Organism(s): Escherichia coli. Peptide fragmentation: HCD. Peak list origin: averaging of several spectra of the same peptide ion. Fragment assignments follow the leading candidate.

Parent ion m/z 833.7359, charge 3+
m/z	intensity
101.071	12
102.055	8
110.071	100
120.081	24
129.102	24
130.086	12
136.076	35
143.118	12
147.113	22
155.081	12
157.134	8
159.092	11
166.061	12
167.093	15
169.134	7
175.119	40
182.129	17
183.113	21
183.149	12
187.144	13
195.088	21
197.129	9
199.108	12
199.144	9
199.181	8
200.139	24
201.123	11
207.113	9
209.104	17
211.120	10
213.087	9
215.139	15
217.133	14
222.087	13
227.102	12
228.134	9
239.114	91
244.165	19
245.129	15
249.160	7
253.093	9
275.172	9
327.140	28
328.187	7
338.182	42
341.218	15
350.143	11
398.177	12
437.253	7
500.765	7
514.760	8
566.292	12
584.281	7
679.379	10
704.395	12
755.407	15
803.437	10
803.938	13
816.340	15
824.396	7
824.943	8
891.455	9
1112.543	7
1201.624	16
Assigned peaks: y3 +HNG 327.140 | y4 +A 398.177 | y6 +SV 584.281 | y12 1112.543 | b2 +TH 239.114 | b3 +V 338.182 | b4 +V 437.253 | b5 +E 566.292 | b6 +L 679.379 | b8 +PD 891.455 | b9++ +H 514.760 | a2 211.120 | VVE internal 328.187 | PDH internal 350.143 | immonium E 102.055 | immonium H 110.071
Candidates, best first:
1) THVVELPDHMLDGLETGASVAHNG (90%)
Modified residues: none
Elemental formula: C106H167N31O37S
Calculated mass: 2498.1860 Da
Source protein: Riboflavin synthase (ribC, P0AFU8)
Order not shown by the fragments: T1-H2, P7-D8, M10-D12, G13-A18, S19-V20, H22-G24